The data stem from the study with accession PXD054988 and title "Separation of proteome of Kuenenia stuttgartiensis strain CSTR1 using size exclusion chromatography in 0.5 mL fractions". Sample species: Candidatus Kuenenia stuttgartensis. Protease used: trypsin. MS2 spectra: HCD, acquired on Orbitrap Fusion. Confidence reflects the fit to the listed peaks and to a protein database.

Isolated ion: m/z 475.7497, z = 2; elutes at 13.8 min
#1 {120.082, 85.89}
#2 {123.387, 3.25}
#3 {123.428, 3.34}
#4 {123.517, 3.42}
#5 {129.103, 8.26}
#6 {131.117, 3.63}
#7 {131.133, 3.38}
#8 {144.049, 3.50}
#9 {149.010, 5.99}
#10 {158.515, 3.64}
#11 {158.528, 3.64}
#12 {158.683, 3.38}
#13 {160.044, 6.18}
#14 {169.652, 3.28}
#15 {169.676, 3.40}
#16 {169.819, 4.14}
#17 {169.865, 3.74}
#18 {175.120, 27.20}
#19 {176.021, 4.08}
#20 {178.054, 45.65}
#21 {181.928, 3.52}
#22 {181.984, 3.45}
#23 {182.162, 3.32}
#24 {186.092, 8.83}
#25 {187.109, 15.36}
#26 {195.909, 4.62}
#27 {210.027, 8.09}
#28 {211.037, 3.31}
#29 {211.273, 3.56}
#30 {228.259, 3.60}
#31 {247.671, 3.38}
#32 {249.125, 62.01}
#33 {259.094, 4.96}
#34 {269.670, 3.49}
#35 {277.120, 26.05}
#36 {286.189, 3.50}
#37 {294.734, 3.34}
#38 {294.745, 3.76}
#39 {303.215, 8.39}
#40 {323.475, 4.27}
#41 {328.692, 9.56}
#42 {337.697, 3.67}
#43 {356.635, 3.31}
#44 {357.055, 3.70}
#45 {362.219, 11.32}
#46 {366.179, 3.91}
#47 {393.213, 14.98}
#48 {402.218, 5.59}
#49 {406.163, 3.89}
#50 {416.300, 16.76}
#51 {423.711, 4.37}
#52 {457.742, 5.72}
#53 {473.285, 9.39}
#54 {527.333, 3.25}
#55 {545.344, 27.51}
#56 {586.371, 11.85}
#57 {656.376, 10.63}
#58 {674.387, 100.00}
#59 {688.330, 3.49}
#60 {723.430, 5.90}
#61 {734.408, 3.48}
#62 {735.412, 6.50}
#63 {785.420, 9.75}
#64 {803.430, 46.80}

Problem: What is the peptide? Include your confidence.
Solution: FEEEIKR
Estimated confidence: near certain
Not ruled out: n/a

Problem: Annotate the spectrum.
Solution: 120.082 = F immonium, 175.120 = y1, 249.125 = a2, 259.094 = internal EE, 277.120 = b2, 286.189 = y2-17, 303.215 = y2, 328.692 = y5-18^2+, 337.697 = y5^2+, 393.213 = y6-18^2+, 402.218 = y6^2+, 406.163 = b3, 416.300 = y3, 527.333 = y4-18, 545.344 = y4, 656.376 = y5-18, 674.387 = y5, 785.420 = y6-18, 803.430 = y6

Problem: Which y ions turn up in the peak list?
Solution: y1, y2, y3, y4, y5 and y6.

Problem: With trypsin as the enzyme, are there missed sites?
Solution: Missed after K6; count 1.